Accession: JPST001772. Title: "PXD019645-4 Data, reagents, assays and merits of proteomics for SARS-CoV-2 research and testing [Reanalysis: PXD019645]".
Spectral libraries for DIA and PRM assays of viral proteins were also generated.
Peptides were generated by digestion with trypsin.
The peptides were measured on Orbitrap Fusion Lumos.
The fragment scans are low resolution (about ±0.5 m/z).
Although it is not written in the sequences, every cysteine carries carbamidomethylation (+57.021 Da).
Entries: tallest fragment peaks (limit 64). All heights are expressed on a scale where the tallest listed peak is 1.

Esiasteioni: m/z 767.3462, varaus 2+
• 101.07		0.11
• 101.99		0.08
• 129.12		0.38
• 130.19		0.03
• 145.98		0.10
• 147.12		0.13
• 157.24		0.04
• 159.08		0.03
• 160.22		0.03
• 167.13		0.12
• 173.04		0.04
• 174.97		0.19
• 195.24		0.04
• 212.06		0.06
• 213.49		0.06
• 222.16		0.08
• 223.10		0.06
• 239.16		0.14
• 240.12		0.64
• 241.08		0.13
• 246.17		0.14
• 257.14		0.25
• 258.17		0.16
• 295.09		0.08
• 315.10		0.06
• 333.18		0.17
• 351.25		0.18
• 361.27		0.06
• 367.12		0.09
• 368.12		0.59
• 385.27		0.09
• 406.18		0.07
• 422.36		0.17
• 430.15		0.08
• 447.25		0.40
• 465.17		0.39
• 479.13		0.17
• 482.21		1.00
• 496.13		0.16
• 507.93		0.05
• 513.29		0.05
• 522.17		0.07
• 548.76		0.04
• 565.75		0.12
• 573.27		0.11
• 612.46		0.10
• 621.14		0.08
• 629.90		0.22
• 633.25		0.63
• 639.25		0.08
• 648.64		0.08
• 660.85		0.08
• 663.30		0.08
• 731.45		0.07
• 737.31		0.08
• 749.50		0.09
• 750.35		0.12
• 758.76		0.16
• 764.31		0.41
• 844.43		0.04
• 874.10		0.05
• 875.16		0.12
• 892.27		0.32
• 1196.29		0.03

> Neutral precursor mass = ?
(m/z − 1.00728) × 2 = 1532.678 Da.

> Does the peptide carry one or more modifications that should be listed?
No.

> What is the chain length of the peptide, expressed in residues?
Length: 12 residues.

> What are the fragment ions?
{"174.97": "y1", "246.17": "y2", "333.18": "y3", "447.25": "y4", "633.25": "y5", "764.31": "y6", "892.27": "y7", "315.10": "y3-H2O", "430.15": "y4-NH3", "565.75": "y9-H2O^2+", "629.90": "y10-H2O^2+", "240.12": "b2-H2O", "368.12": "b3-H2O", "496.13": "b4-H2O", "159.08": "immonium W"}

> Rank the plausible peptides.
EQQQQQMWNSAR
Estimated probability: 99%

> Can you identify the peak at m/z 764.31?
m/z 764.31 is due to y6, that is, the last 6 residues (MWNSAR), charge 1+.